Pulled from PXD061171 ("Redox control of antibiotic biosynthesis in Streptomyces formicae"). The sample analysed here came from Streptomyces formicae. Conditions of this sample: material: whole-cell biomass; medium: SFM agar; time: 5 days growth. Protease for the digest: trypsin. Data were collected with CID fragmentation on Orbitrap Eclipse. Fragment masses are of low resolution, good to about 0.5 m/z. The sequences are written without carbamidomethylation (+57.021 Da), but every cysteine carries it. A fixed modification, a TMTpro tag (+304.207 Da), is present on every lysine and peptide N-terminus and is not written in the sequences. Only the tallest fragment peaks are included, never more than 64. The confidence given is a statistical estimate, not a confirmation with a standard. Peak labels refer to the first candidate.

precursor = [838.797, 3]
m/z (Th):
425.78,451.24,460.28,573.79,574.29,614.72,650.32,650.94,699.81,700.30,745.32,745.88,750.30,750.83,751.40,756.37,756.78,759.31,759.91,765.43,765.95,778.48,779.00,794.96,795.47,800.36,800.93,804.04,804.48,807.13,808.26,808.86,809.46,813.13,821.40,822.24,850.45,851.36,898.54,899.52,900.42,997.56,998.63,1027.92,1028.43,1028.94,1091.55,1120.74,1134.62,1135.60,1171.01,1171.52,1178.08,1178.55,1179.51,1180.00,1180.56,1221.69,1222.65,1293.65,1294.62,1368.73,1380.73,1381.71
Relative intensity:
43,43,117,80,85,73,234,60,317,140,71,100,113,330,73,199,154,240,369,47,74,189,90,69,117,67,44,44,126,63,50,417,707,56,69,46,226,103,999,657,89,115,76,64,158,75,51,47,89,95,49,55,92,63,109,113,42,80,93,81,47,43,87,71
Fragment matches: 460.28 -> y4 | 898.54 -> y8 | 997.56 -> y9 +V | 1134.62 -> y10 +H | 1221.69 -> y11 +S | 1368.73 -> y12 +F | 850.45 -> b5 | 1293.65 -> b9 | 1380.73 -> b10 +S | 759.31 -> b11^2 +H | 808.86 -> b12^2 +V | 1028.43 -> b16^2 | 750.30 -> b11-H2O^2 | 851.36 -> b5+i | 899.52 -> y8+i | 998.63 -> y9+i | 1294.62 -> b9+i | 1381.71 -> b10+i
Suggested sequence: QVGNFPQAFSHVPLIDTALR (probable, 90%)
Chemical formula: C109[13C]7H181N29[15N]2O31 | Monoisotopic mass: 2513.3715 Da | Explained intensity: 41% | Bond coverage: 7 of 19 | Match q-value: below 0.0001 | Stretches of unproven order: Q1-F5, P6-A8, P13-D16, T17-R20